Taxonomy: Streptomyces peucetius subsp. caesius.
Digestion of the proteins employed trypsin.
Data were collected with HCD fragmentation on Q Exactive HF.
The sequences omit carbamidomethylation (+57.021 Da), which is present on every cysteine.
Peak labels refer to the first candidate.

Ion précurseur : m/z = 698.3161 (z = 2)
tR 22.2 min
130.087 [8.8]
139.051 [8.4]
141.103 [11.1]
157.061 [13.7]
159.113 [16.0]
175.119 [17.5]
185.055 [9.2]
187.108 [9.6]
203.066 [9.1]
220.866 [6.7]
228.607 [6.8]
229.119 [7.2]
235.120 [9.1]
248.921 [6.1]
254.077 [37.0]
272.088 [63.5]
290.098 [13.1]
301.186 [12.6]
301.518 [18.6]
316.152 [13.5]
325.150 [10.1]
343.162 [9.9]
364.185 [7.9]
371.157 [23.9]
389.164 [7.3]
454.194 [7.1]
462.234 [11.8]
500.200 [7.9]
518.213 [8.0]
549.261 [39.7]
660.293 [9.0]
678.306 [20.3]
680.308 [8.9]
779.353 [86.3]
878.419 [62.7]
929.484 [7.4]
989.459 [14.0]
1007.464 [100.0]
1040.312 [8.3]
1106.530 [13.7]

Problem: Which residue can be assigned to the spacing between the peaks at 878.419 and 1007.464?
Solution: gap=129.045; residue=glutamate (E); residue mass=129.043

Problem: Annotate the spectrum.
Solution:
- 175.12: y1
- 462.23: y4
- 549.26: y5
- 678.31: y6
- 779.35: y7
- 878.42: y8
- 1007.46: y9
- 1106.53: y10
- 203.07: b2
- 290.10: b3
- 389.16: b4
- 518.21: b5
- 660.29: y6-H2O
- 989.46: y9-H2O
- 185.06: b2-H2O
- 272.09: b3-H2O
- 371.16: b4-H2O
- 500.20: b5-H2O
- 159.11: internal SV-CO
- 187.11: internal SV
- 229.12: internal VE
- 316.15: internal SVE

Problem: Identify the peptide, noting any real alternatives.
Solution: N(+0.98)SSVEVTESGTER (very high)

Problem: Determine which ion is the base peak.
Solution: m/z 1007.464 = y9; the last 9 residues (EVTESGTER), charge 1+.